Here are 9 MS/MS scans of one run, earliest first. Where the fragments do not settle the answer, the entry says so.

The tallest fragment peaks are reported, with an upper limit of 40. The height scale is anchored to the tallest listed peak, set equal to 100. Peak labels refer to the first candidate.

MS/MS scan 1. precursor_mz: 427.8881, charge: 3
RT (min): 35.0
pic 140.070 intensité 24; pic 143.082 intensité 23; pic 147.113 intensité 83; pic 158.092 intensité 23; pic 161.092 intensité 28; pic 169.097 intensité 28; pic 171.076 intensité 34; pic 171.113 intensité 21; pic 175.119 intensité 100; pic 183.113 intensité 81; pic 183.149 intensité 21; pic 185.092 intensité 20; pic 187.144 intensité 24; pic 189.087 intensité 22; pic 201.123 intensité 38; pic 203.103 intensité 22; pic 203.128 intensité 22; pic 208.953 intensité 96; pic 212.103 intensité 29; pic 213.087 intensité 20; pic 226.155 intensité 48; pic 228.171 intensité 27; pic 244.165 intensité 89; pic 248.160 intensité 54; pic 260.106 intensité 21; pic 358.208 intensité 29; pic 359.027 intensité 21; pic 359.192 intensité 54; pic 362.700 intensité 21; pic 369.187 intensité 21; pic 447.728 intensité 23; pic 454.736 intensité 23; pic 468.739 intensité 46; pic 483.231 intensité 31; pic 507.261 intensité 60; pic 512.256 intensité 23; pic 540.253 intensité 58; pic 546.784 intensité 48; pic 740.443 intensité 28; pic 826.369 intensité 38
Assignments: y(1) 147.113, y(4) 507.261, y(2) 248.160, y(3)-NH3 359.192, y(8)-H2O^2 468.739, a(2) 201.123, y(7) 826.369, y(3)-H2O 358.208
Suggested sequence: EVVKTSMMQTK, probability 0.65; or other, probability 0.35

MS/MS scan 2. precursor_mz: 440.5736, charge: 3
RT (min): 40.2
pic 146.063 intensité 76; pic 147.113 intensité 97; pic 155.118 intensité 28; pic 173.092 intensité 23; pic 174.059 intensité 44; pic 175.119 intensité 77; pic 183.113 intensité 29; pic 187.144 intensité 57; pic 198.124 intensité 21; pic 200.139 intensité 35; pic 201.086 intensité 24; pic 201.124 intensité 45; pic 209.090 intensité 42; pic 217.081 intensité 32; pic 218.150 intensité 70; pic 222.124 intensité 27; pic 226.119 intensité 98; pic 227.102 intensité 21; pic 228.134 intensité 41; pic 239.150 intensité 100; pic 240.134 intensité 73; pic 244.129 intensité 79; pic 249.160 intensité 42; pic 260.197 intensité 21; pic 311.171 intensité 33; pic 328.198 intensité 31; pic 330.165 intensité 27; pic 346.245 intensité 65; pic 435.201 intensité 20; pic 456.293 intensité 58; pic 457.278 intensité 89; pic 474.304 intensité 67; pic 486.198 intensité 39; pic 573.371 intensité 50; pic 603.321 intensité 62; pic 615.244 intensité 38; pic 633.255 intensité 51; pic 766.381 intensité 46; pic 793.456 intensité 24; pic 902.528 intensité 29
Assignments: y(1) 147.113, y(4)-NH3 457.278, y(2) 218.150, y(4) 474.304, y(3) 346.245, y(4)-H2O 456.293, y(5) 573.371, y(2)-NH3 201.124, y(2)-H2O 200.139, int QKA 328.198
Suggested sequence: M[+15.9949]DKNELVQKAK, probability 0.50; or other, probability 0.50

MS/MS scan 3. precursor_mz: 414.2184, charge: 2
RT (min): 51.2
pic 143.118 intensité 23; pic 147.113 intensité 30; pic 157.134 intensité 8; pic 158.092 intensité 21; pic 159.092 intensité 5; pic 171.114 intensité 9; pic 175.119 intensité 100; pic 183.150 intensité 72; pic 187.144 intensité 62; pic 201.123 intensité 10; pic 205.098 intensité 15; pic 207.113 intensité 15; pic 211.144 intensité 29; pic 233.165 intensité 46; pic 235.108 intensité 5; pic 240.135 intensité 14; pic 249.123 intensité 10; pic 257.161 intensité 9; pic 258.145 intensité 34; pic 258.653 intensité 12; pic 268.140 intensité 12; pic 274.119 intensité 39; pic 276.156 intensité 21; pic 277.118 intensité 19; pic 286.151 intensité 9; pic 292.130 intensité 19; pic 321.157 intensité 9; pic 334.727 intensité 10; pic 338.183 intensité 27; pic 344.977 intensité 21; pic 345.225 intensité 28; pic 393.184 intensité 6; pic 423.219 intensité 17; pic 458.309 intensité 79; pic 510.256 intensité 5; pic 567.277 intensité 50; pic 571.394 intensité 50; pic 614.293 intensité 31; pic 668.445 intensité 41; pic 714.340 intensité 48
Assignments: y(5) 567.277, y(6) 714.340, a(2) 233.165, int FGS-H2O 274.119, y(2)-H2O 258.145, y(1) 147.113, y(2) 276.156, int FGS 292.130, y(3) 423.219, y(4) 510.256
Suggested sequence: IFGSFEK, probability 0.95
Chemical formula: C40H58N8O11
Calculated monoisotopic mass: 826.4225 Da
Intensity explained: 29%
Cleavages seen: 6 of 6
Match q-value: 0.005
Order taken from the database: none
Probably mixed in: GTPLLAVR (2+), giving y(1) 175.119, y(3) 345.225, y(4) 458.309, y(5) 571.394, y(6) 668.445

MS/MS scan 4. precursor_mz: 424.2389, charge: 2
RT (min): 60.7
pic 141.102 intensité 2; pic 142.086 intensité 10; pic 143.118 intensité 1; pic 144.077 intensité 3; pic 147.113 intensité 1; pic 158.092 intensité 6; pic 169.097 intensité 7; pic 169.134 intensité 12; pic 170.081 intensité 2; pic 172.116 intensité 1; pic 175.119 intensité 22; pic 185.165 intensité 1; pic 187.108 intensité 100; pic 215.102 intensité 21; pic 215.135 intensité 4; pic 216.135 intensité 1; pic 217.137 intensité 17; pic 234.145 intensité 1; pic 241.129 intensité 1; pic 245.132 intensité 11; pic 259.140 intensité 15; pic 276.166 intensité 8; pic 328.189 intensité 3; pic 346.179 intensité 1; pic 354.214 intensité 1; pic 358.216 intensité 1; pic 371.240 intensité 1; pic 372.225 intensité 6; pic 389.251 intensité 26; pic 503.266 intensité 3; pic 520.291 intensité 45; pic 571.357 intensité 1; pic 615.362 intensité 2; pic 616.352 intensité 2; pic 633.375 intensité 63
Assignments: none
Suggested sequence: none found

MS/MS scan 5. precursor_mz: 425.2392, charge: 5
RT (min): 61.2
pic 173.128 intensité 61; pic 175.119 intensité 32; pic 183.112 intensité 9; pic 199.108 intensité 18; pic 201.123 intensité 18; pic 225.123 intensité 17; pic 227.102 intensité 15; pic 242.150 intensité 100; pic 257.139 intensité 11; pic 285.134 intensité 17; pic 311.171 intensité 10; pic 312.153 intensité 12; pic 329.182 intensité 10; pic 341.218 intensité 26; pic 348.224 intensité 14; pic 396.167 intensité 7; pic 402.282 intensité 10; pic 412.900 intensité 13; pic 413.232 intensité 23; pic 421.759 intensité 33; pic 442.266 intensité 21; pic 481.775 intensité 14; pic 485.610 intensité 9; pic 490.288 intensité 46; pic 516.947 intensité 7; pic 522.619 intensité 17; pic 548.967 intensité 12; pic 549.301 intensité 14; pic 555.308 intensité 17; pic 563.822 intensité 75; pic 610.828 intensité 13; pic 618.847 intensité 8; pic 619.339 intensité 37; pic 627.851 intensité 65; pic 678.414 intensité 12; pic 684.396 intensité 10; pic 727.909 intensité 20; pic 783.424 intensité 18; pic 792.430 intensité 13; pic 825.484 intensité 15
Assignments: b(2) 242.150, y(8)^2 563.822, y(9)^2 627.851, int VT-CO 173.128, y(7)^2 490.288, y(9)-NH3^2 619.339, y(6)^2 421.759, y(1) 175.119, b(3) 341.218, b(4) 442.266, y(11)^2 727.909, y(12)-H2O^2 783.424, int TP 199.108, int VT 201.123, b(2)-NH3 225.123, int FH 285.134, y(8)-NH3^2 555.308, int PE 227.102, y(6)-NH3 825.484, y(5)^2 348.224, y(7)-NH3^2 481.775, y(12)^2 792.430, y(5)-NH3 678.414, int FH-CO 257.139, y(10)^2 684.396, y(3) 402.282, int QVT 329.182, int QVT-H2O 311.171, int VT-H2O 183.112, y(11)^3 485.610
Suggested sequence: IQVTPESLQFHFHRKVR, probability 0.99
Chemical formula: C97H152N30O24
Calculated monoisotopic mass: 2121.1596 Da
Intensity explained: 86%
Cleavages seen: 13 of 16
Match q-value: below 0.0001
Order taken from the database: I1-Q2, H13-R14, K15-V16

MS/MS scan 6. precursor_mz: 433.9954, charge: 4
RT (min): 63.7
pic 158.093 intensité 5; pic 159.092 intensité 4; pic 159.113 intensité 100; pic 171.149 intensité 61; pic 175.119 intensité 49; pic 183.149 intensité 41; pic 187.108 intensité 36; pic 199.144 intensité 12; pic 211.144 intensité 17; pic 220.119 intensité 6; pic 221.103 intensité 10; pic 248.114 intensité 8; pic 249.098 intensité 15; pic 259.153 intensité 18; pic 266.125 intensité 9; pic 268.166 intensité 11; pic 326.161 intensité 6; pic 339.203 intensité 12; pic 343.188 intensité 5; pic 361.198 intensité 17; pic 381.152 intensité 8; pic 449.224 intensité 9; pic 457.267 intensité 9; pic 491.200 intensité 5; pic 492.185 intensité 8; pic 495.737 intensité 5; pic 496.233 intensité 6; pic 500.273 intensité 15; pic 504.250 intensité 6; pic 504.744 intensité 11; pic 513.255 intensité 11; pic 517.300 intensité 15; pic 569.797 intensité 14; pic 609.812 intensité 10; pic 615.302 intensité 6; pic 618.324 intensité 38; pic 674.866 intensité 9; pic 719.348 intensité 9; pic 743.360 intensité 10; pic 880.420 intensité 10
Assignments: y(1) 175.119, b(2)-NH3 249.098, b(2) 266.125, b(2)-H2O 248.114, y(1)-NH3 158.093
Suggested sequence: QHPRKTAQGVVQLDR, probability 0.25; or other, probability 0.75

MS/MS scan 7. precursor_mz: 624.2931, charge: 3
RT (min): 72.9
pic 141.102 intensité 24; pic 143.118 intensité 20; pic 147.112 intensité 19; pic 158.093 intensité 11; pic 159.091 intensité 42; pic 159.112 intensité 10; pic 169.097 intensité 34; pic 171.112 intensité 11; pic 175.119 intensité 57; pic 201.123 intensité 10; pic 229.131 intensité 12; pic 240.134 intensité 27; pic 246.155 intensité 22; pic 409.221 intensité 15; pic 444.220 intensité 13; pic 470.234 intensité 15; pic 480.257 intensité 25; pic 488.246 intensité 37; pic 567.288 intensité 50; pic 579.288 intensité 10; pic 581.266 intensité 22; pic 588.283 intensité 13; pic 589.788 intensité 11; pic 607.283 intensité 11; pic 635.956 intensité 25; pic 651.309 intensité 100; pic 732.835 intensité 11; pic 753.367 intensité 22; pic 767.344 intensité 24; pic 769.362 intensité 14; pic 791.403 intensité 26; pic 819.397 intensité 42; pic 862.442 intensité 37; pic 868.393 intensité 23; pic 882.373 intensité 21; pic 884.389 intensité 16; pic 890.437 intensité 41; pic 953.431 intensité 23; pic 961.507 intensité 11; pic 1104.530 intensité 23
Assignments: y(1) 175.119, y(7) 819.397, y(8) 890.437, b(8) 882.373, y(11)^2 588.283, y(1)-NH3 158.093, y(11)-H2O^2 579.288
Suggested sequence: ETDRGHEGVAEAMAELR, probability 0.70; or other, probability 0.30

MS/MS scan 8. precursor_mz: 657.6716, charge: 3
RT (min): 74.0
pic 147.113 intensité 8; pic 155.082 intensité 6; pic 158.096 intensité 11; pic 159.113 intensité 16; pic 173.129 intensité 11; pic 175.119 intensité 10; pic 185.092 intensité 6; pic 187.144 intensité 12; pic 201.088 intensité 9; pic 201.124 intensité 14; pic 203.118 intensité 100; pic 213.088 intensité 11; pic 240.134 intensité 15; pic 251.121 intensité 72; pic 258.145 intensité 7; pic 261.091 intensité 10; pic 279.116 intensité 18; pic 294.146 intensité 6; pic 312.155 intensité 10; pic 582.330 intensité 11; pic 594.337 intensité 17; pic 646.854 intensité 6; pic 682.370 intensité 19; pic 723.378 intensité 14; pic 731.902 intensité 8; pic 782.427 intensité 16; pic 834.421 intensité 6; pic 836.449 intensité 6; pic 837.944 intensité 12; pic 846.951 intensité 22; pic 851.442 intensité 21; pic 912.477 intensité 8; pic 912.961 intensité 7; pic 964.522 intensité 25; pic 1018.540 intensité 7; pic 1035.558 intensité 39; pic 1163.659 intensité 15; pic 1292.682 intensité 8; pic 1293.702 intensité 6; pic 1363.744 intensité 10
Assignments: a(2) 251.121, y(8) 1035.558, y(7) 964.522, y(14)^2 846.951, y(6) 851.442, y(11)^2 682.370, b(2) 279.116, y(4) 594.337, y(13)^2 782.427, y(9) 1163.659, y(5) 723.378, int TV 201.124, y(14)-H2O^2 837.944, int TV-CO 173.129, y(9)^2 582.330, y(11) 1363.744, int ME 261.091, int AE 201.088, y(10) 1292.682, y(15)^2 912.477, y(1) 147.113, y(12)^2 731.902, b(15)^2 912.961, y(2)-NH3 258.145, y(8)-NH3 1018.540, y(6)-NH3 834.421, y(10)^2 646.854
Suggested sequence: FMETVAEKALQEYRQK, probability 0.99
Chemical formula: C87H139N23O27S
Calculated monoisotopic mass: 1969.9931 Da
Intensity explained: 66%
Cleavages seen: 13 of 15
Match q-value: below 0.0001
Order taken from the database: Y13-Q15

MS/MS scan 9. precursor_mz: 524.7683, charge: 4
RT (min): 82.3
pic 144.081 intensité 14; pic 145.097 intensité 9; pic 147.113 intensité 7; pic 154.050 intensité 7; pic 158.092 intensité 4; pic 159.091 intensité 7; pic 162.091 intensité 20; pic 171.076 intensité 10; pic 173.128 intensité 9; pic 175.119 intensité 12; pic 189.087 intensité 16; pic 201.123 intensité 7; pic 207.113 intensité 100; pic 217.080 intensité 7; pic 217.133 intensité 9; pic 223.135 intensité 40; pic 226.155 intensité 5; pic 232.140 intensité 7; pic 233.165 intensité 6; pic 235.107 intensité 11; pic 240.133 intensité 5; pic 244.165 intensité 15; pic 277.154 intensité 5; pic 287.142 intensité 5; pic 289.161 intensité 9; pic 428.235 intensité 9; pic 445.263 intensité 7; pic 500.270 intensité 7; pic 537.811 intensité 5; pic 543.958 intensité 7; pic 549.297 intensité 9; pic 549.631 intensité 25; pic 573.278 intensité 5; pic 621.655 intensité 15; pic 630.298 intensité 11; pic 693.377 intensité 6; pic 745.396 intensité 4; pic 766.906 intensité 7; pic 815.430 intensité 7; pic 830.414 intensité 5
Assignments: a(2) 207.113, y(4)^2 223.135, int SE-CO 189.087, y(1) 175.119, b(2) 235.107, y(6)-NH3 630.298, y(4)-NH3 428.235, y(15)^3 549.297, int LS-CO 173.128, y(2) 232.140, int SE 217.080, int LS 201.123, y(4) 445.263, int PFGRD 573.278, y(8)-NH3 830.414, y(1)-NH3 158.092
Suggested sequence: SFSEPFGRDLLSISDGRGR, probability 0.90
Chemical formula: C90H142N28O30
Calculated monoisotopic mass: 2095.0447 Da
Intensity explained: 55%
Cleavages seen: 5 of 18
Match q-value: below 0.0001
Order taken from the database: S1-F2, S3-E4, P5-D15, G16-R17

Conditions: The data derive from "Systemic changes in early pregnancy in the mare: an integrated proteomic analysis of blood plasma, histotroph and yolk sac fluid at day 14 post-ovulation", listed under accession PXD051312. Material from Equus caballus was analysed. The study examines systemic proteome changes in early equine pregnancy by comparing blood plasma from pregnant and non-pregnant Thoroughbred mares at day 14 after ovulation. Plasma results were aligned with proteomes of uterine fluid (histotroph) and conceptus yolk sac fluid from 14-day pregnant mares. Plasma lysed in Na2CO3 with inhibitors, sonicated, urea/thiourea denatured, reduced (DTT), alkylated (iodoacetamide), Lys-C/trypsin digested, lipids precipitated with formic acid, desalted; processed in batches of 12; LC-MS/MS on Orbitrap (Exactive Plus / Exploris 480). Proteolysis was carried out with trypsin. Peptide fragmentation: HCD.